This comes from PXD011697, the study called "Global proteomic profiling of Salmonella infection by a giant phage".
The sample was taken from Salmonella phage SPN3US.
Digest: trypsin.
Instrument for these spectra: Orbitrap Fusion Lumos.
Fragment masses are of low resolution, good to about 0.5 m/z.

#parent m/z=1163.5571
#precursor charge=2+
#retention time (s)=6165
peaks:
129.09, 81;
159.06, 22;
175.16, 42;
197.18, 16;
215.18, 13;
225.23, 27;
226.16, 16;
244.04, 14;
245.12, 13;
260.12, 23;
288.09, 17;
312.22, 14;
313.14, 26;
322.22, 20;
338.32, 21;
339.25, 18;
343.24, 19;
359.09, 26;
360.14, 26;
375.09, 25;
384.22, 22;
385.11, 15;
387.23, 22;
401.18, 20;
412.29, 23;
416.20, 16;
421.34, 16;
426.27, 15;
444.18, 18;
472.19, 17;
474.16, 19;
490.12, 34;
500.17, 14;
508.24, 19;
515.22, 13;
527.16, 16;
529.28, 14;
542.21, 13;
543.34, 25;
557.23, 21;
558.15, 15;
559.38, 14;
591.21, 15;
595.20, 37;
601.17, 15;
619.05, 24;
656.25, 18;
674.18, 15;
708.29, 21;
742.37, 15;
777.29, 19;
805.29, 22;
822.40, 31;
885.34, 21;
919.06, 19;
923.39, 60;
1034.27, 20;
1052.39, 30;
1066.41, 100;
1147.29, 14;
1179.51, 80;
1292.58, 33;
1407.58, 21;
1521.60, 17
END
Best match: MKDDEWNDIIE[+14.0157]TNLSSVFR (45%); MKDDEWNDILE[+14.0157]TNLSSVFR (45%)
I/L variants: identical fragment masses.
Observed mass: 2325.100 Da
Peak labels for the leading candidate: immonium W 159.06; y1 175.16; b2 260.12; y2 322.22; b3 375.09; b4-18 472.19; b4 490.12; y4 508.24; a5 591.21; y5 595.20; b5-18 601.17; b5 619.05; y6 708.29; a6 777.29; b6 or y7-17 805.29; y7 822.40; y15^2+ 919.06; y8 923.39; b8 1034.27; y9 1066.41; b9 1147.29; y10 1179.51; y11 1292.58; y12 1407.58; y13 1521.60